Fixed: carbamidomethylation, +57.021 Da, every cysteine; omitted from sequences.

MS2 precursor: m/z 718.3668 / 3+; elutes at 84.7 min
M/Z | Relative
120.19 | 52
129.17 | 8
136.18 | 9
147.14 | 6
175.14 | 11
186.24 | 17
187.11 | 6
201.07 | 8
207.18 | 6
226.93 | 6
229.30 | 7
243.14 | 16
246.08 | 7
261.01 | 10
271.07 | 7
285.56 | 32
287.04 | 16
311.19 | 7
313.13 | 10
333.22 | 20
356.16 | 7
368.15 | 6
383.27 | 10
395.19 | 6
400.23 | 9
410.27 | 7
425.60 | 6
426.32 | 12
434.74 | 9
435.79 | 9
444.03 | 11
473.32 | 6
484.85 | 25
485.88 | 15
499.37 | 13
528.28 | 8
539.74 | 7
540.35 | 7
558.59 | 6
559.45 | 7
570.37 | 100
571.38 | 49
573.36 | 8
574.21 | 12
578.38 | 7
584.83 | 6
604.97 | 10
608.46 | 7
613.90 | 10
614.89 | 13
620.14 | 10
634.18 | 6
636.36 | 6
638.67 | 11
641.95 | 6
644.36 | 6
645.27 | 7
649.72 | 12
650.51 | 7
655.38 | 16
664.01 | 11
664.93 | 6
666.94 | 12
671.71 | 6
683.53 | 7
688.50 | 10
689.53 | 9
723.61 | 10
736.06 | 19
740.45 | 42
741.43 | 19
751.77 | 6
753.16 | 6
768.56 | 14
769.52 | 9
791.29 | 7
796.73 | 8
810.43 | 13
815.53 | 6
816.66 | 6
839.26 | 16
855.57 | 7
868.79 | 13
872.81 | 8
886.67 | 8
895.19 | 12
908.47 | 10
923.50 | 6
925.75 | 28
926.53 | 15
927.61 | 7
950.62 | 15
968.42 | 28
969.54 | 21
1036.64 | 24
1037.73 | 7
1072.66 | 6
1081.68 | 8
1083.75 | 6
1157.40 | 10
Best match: MGHAEELAELFGQGLPANLR
Estimated confidence: 99%
Elemental formula: C94H149N27O29S | Theoretical neutral mass: 2152.0735 Da | Precursor error: +2.3 ppm | Explained intensity: 43% | Cleavages seen: 12 of 19 | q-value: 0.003 | Stretches of unproven order: M1-E6, A17-L19
Interpreted peaks: 175.14 (y1); 473.32 (y4); 570.37 (y5); 285.56 (y5(2+)); 683.53 (y6); 740.45 (y7); 868.79 (y8); 925.75 (y9); 1072.66 (y10); 655.38 (b6); 768.56 (b7); 839.26 (b8); 968.42 (b9); 484.85 (b9(2+)); 1081.68 (b10); 614.89 (b11(2+)); 736.06 (b14(2+)); 908.47 (y9-NH3); 120.19 (imm(F)); 571.38 (y5 iso1); 741.43 (y7 iso1); 969.54 (b9 iso1)

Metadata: Species: Methylorubrum extorquens PA1. Recorded for this sample: strain: PA1; material: bacterial cells. The enzyme used for digestion was trypsin. The measurements used Orbitrap Fusion as the mass spectrometer and HCD for fragmentation. Fragment masses are of low resolution, good to about 0.5 m/z.